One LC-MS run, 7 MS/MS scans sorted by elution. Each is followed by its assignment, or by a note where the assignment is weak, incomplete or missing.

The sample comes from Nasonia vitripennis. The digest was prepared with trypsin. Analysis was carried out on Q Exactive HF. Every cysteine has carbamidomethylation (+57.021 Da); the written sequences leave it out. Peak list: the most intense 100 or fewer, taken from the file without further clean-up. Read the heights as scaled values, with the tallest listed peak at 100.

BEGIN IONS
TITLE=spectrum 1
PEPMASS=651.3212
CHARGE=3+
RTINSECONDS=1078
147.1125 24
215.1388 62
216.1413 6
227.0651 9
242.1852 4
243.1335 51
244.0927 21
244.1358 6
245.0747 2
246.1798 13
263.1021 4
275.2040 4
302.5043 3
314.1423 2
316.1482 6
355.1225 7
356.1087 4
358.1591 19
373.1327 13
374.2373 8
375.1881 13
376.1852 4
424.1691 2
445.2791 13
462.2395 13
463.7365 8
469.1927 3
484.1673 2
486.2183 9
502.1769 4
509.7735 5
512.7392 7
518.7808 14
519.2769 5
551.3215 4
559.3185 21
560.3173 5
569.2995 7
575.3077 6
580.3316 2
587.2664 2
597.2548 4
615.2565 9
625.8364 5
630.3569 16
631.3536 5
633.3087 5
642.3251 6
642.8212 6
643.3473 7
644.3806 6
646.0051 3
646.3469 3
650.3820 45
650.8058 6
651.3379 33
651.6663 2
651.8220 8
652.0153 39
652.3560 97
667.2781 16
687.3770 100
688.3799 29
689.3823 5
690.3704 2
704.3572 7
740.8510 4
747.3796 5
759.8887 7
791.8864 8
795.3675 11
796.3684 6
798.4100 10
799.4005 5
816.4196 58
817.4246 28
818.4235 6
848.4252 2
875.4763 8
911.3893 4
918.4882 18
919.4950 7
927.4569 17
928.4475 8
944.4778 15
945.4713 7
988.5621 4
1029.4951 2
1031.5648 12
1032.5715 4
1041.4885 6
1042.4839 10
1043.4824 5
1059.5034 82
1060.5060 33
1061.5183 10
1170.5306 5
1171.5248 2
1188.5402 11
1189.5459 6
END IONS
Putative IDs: no reliable match
Part of the spectrum fits: LEDQEGANAQVK/2 at m/z 651.32, with 147.1125 (y1) | 243.1335 (b2) | 246.1798 (y2) | 358.1591 (b3) | 374.2373 (y3) | 445.2791 (y4) | 486.2183 (b4) | 559.3185 (y5) | 630.3569 (y6) | 687.3770 (y7) | 816.4196 (y8) | 944.4778 (y9) | 1059.5034 (y10)

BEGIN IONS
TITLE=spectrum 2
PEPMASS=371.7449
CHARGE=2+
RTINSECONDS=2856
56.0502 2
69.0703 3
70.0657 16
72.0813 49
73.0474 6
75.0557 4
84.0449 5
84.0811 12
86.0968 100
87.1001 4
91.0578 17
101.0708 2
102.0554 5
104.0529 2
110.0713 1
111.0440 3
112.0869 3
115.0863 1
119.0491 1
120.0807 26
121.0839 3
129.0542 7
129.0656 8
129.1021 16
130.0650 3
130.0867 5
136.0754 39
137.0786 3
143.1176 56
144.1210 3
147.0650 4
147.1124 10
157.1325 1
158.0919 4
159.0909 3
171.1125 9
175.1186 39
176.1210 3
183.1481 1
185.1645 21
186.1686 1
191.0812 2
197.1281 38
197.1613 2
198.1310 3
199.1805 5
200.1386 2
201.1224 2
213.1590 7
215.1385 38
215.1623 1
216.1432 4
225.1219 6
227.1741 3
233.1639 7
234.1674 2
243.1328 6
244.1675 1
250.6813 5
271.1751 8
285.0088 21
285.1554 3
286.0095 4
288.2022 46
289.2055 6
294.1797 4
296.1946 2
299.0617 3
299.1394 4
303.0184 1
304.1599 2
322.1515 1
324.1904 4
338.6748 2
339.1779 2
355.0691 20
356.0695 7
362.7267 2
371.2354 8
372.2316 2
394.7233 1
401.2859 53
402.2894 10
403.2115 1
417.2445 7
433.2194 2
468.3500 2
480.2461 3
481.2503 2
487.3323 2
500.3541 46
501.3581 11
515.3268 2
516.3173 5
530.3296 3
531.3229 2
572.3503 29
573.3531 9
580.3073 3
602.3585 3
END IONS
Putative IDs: none found

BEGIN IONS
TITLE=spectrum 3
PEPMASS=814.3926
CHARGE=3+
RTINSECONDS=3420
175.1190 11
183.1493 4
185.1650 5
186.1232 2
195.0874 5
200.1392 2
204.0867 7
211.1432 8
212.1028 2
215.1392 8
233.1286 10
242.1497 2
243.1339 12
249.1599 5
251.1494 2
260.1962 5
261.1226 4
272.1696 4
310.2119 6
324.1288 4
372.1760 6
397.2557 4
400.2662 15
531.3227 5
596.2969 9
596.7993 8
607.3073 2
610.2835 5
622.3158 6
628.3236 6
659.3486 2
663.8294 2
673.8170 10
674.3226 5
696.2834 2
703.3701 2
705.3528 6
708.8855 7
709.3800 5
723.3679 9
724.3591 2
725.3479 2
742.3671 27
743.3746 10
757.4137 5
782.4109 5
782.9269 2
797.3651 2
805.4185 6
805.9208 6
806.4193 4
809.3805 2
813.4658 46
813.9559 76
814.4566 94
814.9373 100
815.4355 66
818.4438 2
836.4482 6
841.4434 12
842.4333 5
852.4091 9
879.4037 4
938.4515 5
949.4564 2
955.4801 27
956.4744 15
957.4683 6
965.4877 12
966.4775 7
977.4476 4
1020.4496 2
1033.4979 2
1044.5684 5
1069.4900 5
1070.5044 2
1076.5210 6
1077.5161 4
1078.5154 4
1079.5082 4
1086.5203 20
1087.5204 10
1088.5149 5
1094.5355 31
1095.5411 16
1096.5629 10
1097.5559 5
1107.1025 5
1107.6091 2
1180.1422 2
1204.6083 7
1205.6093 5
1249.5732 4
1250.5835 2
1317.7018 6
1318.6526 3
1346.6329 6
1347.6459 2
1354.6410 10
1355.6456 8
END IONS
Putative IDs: unidentified

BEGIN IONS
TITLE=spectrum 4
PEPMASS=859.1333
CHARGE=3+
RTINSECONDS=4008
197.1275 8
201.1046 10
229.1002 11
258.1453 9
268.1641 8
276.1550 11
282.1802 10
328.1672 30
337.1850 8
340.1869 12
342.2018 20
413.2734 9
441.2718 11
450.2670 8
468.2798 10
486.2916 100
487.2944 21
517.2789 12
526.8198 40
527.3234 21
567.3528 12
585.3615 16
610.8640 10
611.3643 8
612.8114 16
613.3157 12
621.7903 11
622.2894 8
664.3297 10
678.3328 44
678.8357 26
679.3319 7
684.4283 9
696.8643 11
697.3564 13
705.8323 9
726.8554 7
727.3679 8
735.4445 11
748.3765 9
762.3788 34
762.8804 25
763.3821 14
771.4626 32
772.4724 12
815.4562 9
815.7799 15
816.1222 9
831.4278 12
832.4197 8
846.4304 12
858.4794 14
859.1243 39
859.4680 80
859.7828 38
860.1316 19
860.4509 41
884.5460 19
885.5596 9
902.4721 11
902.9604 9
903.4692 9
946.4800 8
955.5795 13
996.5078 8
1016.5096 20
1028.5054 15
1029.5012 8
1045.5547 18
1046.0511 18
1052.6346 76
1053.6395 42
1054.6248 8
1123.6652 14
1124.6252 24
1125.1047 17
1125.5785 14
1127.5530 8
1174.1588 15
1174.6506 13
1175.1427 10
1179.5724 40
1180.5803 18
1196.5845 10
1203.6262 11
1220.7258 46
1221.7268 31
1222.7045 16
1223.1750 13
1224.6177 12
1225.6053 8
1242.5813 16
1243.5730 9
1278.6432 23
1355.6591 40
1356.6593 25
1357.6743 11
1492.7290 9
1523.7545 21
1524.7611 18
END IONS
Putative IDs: unidentified

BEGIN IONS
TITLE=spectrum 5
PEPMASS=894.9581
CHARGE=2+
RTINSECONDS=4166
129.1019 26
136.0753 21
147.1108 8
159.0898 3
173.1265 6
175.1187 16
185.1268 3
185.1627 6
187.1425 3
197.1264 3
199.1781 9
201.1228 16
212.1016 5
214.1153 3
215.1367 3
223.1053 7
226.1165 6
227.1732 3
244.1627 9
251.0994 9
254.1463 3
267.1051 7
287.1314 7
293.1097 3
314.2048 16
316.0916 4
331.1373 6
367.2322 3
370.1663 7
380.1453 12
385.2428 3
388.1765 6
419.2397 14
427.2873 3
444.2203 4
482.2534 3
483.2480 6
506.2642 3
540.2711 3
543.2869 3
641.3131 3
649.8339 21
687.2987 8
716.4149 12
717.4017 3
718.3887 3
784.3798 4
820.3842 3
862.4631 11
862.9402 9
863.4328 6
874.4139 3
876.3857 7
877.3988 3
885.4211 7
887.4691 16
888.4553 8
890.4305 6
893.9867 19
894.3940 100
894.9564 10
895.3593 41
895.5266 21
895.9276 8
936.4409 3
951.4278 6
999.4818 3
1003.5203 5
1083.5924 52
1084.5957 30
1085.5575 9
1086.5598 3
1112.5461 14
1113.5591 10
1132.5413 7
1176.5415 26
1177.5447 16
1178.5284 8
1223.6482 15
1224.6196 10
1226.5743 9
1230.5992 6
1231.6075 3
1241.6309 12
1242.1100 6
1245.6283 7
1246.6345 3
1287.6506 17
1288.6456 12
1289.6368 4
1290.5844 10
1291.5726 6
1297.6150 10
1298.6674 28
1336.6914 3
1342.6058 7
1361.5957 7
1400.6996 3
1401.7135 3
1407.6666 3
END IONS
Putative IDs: unidentified

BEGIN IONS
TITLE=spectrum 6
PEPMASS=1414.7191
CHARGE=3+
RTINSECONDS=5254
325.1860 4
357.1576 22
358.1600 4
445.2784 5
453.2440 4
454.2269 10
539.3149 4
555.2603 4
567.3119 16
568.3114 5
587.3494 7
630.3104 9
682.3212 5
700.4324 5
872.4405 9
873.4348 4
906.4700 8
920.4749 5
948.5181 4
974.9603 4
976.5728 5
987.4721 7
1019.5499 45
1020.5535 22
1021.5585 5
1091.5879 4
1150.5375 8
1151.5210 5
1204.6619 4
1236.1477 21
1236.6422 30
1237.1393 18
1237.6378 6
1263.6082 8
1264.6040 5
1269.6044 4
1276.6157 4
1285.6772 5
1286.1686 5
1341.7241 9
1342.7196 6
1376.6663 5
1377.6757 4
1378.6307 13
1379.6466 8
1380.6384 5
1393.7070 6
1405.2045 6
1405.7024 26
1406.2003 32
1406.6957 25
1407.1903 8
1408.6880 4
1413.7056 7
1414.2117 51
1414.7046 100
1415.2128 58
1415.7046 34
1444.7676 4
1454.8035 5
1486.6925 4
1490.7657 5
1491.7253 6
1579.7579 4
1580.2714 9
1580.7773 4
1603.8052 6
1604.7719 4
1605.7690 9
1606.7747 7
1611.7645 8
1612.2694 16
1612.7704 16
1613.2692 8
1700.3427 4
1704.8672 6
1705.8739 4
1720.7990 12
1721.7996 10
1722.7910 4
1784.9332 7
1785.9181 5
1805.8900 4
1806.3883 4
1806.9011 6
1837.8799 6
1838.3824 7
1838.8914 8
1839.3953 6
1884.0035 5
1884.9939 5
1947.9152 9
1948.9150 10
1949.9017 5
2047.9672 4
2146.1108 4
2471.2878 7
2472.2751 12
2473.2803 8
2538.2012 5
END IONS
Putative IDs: no peptide assigned

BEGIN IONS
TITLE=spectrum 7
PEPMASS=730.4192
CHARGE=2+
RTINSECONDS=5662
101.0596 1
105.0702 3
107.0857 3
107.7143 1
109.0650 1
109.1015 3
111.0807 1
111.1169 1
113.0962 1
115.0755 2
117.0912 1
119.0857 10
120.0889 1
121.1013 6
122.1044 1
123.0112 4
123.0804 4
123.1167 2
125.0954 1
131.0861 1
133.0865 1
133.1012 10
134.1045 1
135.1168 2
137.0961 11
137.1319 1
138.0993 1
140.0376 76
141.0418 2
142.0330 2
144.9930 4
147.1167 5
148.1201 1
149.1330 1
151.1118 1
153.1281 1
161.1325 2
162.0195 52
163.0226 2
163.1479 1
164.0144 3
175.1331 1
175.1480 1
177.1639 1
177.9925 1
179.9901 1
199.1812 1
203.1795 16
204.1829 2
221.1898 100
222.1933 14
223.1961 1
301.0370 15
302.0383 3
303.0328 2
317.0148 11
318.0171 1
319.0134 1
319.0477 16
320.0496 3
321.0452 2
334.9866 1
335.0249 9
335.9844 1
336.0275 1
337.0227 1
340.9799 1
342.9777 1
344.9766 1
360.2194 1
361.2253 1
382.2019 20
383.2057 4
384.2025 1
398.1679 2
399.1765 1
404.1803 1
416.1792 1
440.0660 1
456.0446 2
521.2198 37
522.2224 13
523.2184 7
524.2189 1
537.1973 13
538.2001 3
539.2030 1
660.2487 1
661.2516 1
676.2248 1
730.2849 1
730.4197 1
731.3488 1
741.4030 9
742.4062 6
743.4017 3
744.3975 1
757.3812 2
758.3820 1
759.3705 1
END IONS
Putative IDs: no confident match